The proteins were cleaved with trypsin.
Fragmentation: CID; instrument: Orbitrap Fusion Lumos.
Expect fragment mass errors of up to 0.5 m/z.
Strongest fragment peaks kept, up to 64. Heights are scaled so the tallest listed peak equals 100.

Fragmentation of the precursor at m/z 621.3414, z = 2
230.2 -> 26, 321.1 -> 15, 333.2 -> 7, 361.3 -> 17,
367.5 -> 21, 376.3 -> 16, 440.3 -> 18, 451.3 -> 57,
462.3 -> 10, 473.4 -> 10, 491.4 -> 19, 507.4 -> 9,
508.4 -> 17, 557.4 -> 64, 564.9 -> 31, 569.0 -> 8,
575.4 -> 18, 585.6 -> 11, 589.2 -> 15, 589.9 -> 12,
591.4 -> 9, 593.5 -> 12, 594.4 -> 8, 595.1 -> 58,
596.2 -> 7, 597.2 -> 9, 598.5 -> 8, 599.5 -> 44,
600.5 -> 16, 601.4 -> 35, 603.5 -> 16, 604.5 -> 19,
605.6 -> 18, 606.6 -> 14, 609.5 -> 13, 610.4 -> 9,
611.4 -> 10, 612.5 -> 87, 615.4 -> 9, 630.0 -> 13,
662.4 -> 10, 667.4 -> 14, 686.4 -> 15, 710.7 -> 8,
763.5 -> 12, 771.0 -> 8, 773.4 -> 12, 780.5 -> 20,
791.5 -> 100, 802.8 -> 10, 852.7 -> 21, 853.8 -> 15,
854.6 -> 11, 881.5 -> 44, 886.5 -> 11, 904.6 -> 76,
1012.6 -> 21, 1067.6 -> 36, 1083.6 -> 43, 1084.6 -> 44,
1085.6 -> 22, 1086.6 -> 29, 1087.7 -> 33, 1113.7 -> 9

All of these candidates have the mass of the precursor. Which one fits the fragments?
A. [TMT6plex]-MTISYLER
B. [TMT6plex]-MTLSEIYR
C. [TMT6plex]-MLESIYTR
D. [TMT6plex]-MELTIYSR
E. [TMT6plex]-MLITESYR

Select B ([TMT6plex]-MTLSEIYR).

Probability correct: 0.99
Marked peaks:
- a1, 333.2
- b1, 361.3
- y3, 451.3
- b2, 462.3
- b3-H2O, 557.4
- b3, 575.4
- precursor-H2O^2, 612.5
- b4, 662.4
- y5, 667.4
- y6-NH3 or a5, 763.5
- b5-H2O, 773.4
- y6, 780.5
- b5, 791.5
- y7, 881.5
- b6-H2O, 886.5
- b6, 904.6
- b7, 1067.6